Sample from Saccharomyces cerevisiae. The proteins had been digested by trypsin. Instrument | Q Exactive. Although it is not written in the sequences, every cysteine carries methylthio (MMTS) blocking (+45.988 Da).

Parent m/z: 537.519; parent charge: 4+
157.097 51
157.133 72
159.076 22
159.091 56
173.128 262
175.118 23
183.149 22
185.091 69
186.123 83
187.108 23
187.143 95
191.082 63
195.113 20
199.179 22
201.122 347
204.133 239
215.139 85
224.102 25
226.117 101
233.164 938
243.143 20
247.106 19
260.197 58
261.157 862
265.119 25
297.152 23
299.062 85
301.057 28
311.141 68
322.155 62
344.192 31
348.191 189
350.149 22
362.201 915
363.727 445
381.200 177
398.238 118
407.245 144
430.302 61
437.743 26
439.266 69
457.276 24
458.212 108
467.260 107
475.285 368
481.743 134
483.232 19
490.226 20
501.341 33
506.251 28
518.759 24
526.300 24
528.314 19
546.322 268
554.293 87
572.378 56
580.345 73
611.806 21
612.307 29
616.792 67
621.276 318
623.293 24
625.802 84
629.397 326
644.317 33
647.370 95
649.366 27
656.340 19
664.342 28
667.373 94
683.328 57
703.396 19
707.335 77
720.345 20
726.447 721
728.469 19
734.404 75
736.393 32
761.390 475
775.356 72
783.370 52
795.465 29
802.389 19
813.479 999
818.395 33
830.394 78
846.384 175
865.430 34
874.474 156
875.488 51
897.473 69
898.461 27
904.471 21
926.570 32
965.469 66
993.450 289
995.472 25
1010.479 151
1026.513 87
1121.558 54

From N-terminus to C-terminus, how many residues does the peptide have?
Peptide length = 19 residues.

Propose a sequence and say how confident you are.
YWRDPGAFKEYSTAITGGK
Confidence: 99%

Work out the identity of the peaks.
362.201 y4, 261.157 y3, 475.285 y5, 621.276 b4, 993.450 b8, 546.322 y6, 204.133 y2, 846.384 b7, 458.212 internal WRD, 226.117 internal PGA, 647.370 y7, 1026.513 y10, 625.802 b10(2+), 186.123 y2-H2O, 707.335 b11(2+), 734.404 y8, 775.356 b6, 897.473 y9, 311.141 b4(2+), 616.792 b10-H2O(2+), 322.155 a2, 159.091 imm(W), 1121.558 b9, 818.395 a7, 344.192 y4-H2O, 506.251 b3, 457.276 y5-H2O, 187.108 y2-NH3, 350.149 b2, 243.143 y3-H2O, 528.314 y6-H2O

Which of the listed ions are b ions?
b2, b3, b4, b6, b7, b8, b9, b10 and b11.

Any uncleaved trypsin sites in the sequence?
2 altogether: after R3 and K9.

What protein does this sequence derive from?
Dicarboxylic amino acid permease (DIP5, P53388), residues 262 to 280.